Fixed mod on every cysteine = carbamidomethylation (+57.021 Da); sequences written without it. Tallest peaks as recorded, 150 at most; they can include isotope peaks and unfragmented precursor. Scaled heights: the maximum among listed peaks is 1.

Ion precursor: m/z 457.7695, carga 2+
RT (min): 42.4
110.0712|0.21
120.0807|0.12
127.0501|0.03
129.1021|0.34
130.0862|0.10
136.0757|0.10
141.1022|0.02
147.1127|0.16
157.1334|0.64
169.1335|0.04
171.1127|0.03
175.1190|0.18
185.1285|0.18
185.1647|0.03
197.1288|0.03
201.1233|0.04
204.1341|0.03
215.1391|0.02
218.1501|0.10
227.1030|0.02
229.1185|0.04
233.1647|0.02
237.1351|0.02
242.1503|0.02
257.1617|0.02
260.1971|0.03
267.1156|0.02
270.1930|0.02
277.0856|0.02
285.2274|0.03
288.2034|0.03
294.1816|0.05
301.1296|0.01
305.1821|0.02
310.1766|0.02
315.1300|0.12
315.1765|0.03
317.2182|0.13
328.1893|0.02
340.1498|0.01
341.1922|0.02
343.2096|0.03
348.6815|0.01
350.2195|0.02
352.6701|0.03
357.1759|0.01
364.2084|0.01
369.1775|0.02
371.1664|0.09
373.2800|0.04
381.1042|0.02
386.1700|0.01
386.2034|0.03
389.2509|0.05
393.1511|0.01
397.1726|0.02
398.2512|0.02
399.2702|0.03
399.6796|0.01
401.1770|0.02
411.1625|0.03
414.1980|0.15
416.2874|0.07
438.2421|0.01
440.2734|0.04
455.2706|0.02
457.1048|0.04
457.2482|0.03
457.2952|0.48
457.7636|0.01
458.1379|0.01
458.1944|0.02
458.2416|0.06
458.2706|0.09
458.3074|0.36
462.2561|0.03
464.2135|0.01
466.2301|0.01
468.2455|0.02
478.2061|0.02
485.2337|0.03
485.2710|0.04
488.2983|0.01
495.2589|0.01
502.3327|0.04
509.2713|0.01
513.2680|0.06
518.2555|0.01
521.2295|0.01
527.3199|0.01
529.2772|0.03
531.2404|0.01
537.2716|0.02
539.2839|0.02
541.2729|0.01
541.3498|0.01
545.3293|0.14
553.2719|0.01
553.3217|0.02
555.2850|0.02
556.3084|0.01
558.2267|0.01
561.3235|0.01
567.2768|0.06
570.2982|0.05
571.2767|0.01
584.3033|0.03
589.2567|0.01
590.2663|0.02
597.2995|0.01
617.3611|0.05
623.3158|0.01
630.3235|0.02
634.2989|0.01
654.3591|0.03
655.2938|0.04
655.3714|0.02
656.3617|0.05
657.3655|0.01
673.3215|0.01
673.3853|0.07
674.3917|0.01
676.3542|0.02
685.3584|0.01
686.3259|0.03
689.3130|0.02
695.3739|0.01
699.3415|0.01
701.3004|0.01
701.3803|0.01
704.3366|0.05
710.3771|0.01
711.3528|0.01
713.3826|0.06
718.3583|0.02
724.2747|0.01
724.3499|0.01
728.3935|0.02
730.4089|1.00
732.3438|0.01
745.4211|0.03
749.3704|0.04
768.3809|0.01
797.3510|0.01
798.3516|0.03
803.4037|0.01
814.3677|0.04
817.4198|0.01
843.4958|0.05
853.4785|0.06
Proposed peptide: ALGQEVVAK
Confidence in the match: 99%
Chemical formula: C40H71N11O13 | Precursor error: +1.3 ppm | Backbone bonds with an ion: 8 of 8 | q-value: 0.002
Matched peaks: y1-H2O at 129.10, y1-NH3 at 130.09, y1 at 147.11, a2 at 157.13, int LG at 171.11, b2 at 185.13, y2-NH3 at 201.12, y2 at 218.15, int EV at 229.12, b3 at 242.15, int GQE at 315.13, y3 at 317.22, y6-H2O^2+ at 328.19, int QEV at 357.18, int GQEV at 414.20, y4 at 416.29, y5-H2O at 527.32, y5 at 545.33, y6-H2O at 655.37, y6-NH3 at 656.36, y6-NH3 iso1 at 657.37, y6 at 673.39, y6 iso1 at 674.39, y7-NH3 at 713.38, y7 at 730.41, y8 at 843.50

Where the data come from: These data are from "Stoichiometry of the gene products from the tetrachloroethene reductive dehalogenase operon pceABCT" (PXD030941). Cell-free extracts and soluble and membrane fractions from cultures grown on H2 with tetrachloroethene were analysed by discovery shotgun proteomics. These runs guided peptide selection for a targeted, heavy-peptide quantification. The digest was prepared with trypsin. Instrument: Orbitrap Exploris 480.